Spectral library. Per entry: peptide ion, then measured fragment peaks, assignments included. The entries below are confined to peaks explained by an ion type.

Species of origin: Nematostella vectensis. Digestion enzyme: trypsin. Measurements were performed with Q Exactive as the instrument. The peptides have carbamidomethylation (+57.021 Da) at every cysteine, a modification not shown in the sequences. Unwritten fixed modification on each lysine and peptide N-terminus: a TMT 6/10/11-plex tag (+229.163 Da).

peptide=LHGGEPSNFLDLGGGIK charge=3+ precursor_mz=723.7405
102.055,20 = immonium E
110.071,52 = immonium H
120.080,324 = immonium F
143.117,17 = int. LG-CO
157.096,26 = int. PS-CO
167.081,48 = int. PS-H2O
171.112,18 = int. LG
185.091,41 = int. PS
201.122,71 = int. LD-CO
227.102,30 = int. EP
229.118,36 = int. LD
230.169,441 = intact tag
233.164,51 = int. FL-CO
234.123,75 = int. NF-CO
261.159,27 = int. FL
262.117,46 = int. NF
281.123,86 = int. PSN-H2O
299.134,200 = int. PSN
315.258,58 = a1
341.145,16 = int. GGEP
343.253,145 = b1
358.264,38 = y1-H2O
375.202,17 = int. NFL
376.185,52 = int. FLD
376.274,666 = y1
381.150,44 = int. HGGE
446.202,89 = int. PSNF
452.316,35 = a2
480.313,206 = b2
489.358,294 = y2
546.379,207 = y3
594.354,176 = b4
603.400,435 = y4
660.421,999 = y5
674.312,80 = int. PSNFLD
689.848,19 = b11-H2O^2
773.504,274 = y6
820.449,287 = b6
870.519,28 = y7-H2O
879.484,41 = a7
888.531,339 = y7
889.469,235 = b7-H2O
907.480,198 = b7
993.528,158 = a8
1001.616,80 = y8
1003.512,433 = b8-H2O
1021.523,776 = b8
1140.596,212 = a9
1148.680,18 = y9
1150.579,65 = b9-H2O
1168.590,492 = b9
1264.650,21 = b10-NH3
1281.676,32 = b10
1379.678,90 = b11-NH3
1396.700,199 = b11
Estimated probability: 0.98

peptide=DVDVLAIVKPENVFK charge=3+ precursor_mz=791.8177
120.081,32 = immonium F
185.128,19 = int. LA
215.102,17 = int. VD
227.102,20 = int. PE
230.169,999 = intact tag
284.196,20 = int. VLA
328.184,16 = int. DVL
341.144,43 = int. PEN
345.196,279 = b1
359.248,17 = y1-NH3
376.274,236 = y1
399.222,26 = int. DVLA
416.269,64 = a2
440.212,28 = int. PENV
444.264,97 = b2
455.316,16 = int. KP
457.332,34 = int. VK
523.342,205 = y2
559.290,565 = b3
570.415,23 = int. IVK
622.410,66 = y3
630.364,23 = a4
641.453,40 = int. AIVK
658.359,255 = b4
736.452,120 = y4
743.449,21 = a5
771.442,252 = b5
814.485,14 = a6
842.479,400 = b6
865.495,35 = y5
944.534,15 = y6-H2O
955.563,185 = b7
962.547,588 = y6
1054.630,101 = b8
1319.805,186 = y7
1383.892,111 = a9
1411.887,473 = b9
1418.872,127 = y8
1531.956,89 = y9
1602.992,84 = y10
1637.980,44 = b11
1716.074,54 = y11
1752.034,51 = b12
1815.144,64 = y12
1851.098,33 = b13
1930.167,22 = y13
1998.153,20 = b14
2029.236,21 = y14
Estimated probability: 0.99

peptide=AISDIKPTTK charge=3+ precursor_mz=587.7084
230.170,999 = intact tag
273.212,122 = a1
301.206,328 = b1
316.149,16 = int. ISD
376.275,159 = y1
386.295,61 = a2
414.290,160 = b2
471.348,63 = int. IK
477.322,113 = y2
501.322,65 = b3
598.340,23 = b4-H2O
616.349,668 = b4
657.411,31 = y4-H2O
675.422,802 = y4
729.432,96 = b5
1032.679,173 = y5
1058.695,154 = a6
1086.690,474 = b6
1145.764,648 = y6
1260.789,50 = y7
1284.789,29 = b8
1347.822,170 = y8
1357.847,15 = a9
1385.839,29 = b9
1460.904,130 = y9
Estimated probability: 0.99

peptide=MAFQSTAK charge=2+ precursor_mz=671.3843
101.071,46 = immonium Q
120.081,36 = immonium F
230.170,999 = intact tag
333.215,223 = a1
347.171,13 = int. AFQ
361.210,416 = b1
376.275,281 = y1
404.252,95 = a2
432.247,379 = b2
447.312,165 = y2
548.359,136 = y3
551.320,87 = a3
579.314,228 = b3
617.380,19 = y4-H2O
635.391,289 = y4
679.377,69 = a4
707.372,216 = b4
745.437,26 = y5-H2O
763.449,146 = y5
766.412,30 = a5
776.395,14 = b5-H2O
794.404,120 = b5
867.459,28 = a6
877.443,37 = b6-H2O
895.452,107 = b6
910.517,202 = y6
938.495,21 = a7
948.480,33 = b7-H2O
966.489,84 = b7
981.554,260 = y7
Estimated probability: 0.99

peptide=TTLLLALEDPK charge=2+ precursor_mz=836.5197
230.169,228 = intact tag
303.222,26 = a1
331.217,67 = b1
376.275,67 = y1
404.269,13 = a2
414.254,15 = b2-H2O
432.265,97 = b2
473.327,999 = y2
517.353,43 = a3
527.338,21 = b3-H2O
545.348,182 = b3
588.353,34 = y3
630.436,26 = a4
658.432,234 = b4
717.396,23 = y4
743.520,14 = a5
771.515,161 = b5
830.480,28 = y5
842.552,142 = b6
901.516,45 = y6
955.636,47 = b7
1014.599,32 = y7
1084.679,28 = b8
1127.684,16 = y8
1199.706,158 = b9
Estimated probability: 0.99